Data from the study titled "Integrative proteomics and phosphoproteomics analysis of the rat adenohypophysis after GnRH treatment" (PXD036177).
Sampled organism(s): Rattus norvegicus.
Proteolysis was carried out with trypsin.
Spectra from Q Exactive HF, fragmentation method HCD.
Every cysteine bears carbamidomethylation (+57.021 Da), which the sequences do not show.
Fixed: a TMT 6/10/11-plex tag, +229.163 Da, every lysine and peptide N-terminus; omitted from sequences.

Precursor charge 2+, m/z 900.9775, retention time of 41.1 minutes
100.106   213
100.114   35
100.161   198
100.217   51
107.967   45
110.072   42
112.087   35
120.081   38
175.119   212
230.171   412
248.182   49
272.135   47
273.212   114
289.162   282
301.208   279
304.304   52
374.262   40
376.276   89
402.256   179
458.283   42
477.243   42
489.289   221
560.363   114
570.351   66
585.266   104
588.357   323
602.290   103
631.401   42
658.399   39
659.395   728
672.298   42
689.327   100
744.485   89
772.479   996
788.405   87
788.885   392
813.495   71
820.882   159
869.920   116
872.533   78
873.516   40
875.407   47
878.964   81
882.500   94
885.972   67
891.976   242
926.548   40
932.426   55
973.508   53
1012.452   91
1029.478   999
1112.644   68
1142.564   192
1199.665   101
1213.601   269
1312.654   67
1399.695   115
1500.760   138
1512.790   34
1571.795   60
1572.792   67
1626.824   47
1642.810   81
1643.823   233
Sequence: ATSVALPGWSPSENR (confidence 0.99)
Elemental formula: C76[13C]4H126N21[15N]O25
Theoretical neutral mass: 1799.9369 Da
Error: +2.0 ppm
Intensity explained: 73%
Cleavages seen: 12 of 14
Protein: Serine/threonine-protein kinase N2 (Pkn2, O08874)
Location: 352-366
Species: Rattus norvegicus
What each peak is:
112.087	imm. R-NH3
175.119	y1
230.171	intact tag
272.135	y2-NH3
273.212	a1
289.162	y2
301.208	b1
374.262	a2
402.256	b2
489.289	b3
560.363	a4
570.351	b4-H2O
585.266	y5-NH3
588.357	b4
602.290	y5
631.401	a5
659.395	b5
672.298	y6-NH3
689.327	y6
744.485	a6
772.479	b6
875.407	y7
891.976	parent-H2O 2+
926.548	b8
932.426	y8
1012.452	y9-NH3
1029.478	y9
1112.644	b9
1142.564	y10
1199.665	b10
1213.601	y11
1312.654	y12
1399.695	y13
1500.760	y14
1512.790	b13
1626.824	b14